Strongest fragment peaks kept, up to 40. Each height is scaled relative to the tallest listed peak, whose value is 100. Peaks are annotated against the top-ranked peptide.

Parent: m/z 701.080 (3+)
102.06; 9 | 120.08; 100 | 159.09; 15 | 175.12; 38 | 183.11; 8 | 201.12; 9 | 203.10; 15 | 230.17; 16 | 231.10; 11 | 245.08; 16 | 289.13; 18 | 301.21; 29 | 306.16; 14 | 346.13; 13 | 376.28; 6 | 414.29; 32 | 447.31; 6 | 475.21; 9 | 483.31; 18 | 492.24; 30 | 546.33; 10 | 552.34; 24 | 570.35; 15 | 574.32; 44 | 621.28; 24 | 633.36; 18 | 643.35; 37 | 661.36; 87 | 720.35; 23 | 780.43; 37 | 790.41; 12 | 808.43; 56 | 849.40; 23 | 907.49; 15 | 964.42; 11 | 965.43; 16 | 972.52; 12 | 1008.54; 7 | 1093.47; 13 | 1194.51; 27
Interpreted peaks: 376.28 y1; 447.31 y2; 972.52 b6; 102.06 imm(E); 230.17 whole tag
Plausible peptides:
- [TMT6plex]-K[Succinyl]QSLGELIGTLNAAK[TMT6plex], probability 40%

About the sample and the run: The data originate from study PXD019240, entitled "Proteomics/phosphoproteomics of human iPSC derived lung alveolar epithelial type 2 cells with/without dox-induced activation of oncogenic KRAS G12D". The material is from Homo sapiens. Sample details: strain: iPSC line with NKX2-1 GFP and SFTPC tdTomato reporters; material: iPSC-derived alveolar epithelial type 2 cells; genotype: doxycycline-inducible KRAS G12D in AAVS1; extract: whole proteome; tmt mix: doxycycline vs vehicle. The peptides result from digestion with trypsin. Instrument used: Q Exactive HF-X. The peak lists were processed by MaxQuant, which moves fragments of known charge to their 1+ m/z.